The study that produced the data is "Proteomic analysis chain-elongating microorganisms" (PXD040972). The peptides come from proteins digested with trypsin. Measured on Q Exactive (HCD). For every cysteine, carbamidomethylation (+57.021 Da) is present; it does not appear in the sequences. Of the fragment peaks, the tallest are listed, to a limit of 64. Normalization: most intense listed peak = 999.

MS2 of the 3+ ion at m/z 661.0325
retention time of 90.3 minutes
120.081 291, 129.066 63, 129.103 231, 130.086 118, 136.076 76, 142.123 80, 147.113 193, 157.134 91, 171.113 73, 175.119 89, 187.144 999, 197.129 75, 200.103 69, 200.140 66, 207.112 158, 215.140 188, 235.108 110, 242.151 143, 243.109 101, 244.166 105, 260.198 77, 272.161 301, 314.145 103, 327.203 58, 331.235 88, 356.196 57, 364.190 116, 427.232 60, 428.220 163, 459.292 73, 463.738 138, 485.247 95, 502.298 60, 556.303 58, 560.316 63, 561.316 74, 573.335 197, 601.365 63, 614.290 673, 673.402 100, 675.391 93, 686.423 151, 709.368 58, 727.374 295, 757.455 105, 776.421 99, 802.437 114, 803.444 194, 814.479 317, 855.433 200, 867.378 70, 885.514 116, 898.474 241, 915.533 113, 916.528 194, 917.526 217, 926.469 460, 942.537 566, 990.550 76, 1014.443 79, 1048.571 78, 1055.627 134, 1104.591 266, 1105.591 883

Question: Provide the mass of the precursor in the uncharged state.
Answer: A neutral mass of 1980.076 Da follows from (m/z − 1.00728) × 3.

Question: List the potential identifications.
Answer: ERGAAEIQAIGAGALNQAIK (confident)

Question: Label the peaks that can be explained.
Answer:
129.07: int. GA
129.10: y(1)-H2O
130.09: y(1)-NH3
147.11: y(1)
171.11: int. IG
200.10: int. QA
242.15: int. IQ
243.11: int. NQ
260.20: y(2)
314.15: int. NQA
331.24: y(3)
364.19: b(7)^2+
427.23: int. ALNQ
428.22: b(8)^2+
459.29: y(4)
463.74: b(9)^2+
485.25: b(5)
556.30: y(5)-NH3
573.34: y(5)
614.29: b(6)
686.42: y(6)
709.37: b(7)-H2O
727.37: b(7)
757.46: y(7)
814.48: y(8)
855.43: b(8)
885.51: y(9)
898.47: a(9)
917.53: y(19)-H2O^2+
926.47: b(9)
942.54: y(10)
1055.63: y(11)

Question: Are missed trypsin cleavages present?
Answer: The count is 1, after R2.

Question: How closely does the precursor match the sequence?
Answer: The calculated m/z equals 661.0324; accordingly, the error equals +0.2 ppm.

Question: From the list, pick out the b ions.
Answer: b5, b6, b7, b8 and b9.